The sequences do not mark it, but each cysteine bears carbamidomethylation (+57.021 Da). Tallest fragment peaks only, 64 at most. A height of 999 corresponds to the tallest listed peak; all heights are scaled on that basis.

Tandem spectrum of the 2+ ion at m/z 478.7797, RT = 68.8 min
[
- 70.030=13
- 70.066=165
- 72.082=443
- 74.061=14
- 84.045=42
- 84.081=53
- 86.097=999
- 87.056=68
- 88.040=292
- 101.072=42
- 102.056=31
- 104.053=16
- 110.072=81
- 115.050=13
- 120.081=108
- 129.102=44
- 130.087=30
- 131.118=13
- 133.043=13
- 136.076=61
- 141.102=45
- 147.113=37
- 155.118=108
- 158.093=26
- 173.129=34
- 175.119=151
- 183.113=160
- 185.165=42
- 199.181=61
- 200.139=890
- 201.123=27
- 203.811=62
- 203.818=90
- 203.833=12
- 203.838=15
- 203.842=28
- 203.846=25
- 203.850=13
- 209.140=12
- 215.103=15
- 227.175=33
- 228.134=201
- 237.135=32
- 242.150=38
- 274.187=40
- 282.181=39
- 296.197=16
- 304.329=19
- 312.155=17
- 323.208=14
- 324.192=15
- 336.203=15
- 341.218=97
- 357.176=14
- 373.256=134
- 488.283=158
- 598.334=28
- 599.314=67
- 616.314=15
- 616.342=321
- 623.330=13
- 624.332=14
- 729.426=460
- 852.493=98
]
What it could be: {"NLLQDVVR": "99%"}
Modifications: none; Molecular formula: C41H73N13O13; Calculated mass: 955.5451 Da; Mass error: -0.2 ppm; Measured neutral mass: 955.545 Da; Order not fixed by the main ion series: N1-L2
Peak identities: 175.12 (y1); 274.19 (y2); 373.26 (y3); 488.28 (y4); 616.34 (y5); 729.43 (y6); 228.13 (b2); 341.22 (b3); 158.09 (y1-NH3); 598.33 (y5-H2O); 599.31 (y5-NH3); 323.21 (b3-H2O); 324.19 (b3-NH3); 87.06 (a1); 200.14 (a2); 199.18 (int(LL-CO)); 215.10 (int(DV)); 227.18 (int(LL)); 242.15 (int(LQ)); 357.18 (int(LQD)); 72.08 (immonium V); 84.05 (immonium Q-NH3); 86.10 (immonium L/I); 88.04 (immonium D); 101.07 (immonium Q)

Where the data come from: Proteolytic enzyme: trypsin. Note that the instrument was Q Exactive.